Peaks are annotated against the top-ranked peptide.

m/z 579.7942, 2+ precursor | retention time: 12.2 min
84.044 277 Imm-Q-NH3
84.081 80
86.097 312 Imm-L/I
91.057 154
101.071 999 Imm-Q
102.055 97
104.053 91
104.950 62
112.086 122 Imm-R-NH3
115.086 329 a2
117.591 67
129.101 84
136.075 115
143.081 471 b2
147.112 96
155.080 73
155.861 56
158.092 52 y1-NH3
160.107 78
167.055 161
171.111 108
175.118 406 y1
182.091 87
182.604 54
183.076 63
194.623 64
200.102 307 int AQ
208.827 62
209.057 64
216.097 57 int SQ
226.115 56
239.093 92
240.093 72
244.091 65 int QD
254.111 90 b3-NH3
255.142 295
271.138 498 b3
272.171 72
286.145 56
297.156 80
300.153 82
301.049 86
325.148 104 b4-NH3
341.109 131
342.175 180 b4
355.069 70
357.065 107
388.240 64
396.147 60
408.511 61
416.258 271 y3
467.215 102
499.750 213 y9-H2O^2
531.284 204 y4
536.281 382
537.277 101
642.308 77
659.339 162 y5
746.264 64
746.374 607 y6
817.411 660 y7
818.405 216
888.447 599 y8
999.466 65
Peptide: AAQAASQDLQR [very strong, 99%]
Mass error: -4.4 ppm
Matched intensity: 63%
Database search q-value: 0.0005
Protein's organism: Nitrospira moscoviensis

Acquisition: The sample originates from Nitrospira moscoviensis. The protein sample was treated with trypsin for digestion. Instrument | Q Exactive.